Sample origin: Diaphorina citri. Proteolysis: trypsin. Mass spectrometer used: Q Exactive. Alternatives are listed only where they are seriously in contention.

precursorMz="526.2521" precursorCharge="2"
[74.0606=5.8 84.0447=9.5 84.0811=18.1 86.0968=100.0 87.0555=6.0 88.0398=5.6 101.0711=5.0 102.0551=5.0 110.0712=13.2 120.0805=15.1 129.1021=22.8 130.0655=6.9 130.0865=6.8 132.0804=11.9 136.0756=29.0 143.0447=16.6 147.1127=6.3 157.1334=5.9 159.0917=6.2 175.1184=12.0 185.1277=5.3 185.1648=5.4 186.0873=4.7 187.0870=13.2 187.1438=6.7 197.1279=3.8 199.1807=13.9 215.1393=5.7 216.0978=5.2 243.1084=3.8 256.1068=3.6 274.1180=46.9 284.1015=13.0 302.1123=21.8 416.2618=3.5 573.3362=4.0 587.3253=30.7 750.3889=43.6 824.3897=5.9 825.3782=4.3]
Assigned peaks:
87.0555,Imm-N
88.0398,a1
136.0756,Imm-Y
159.0917,Imm-W
175.1184,y1
243.1084,int(GNA)
274.1180,a2
284.1015,b2-H2O
302.1123,b2
416.2618,y4
587.3253,y6
750.3889,y7
Plausible peptides:
1. DWYGNAAVR | high, 99%
Modifications: none
Neutral mass: 1050.490 Da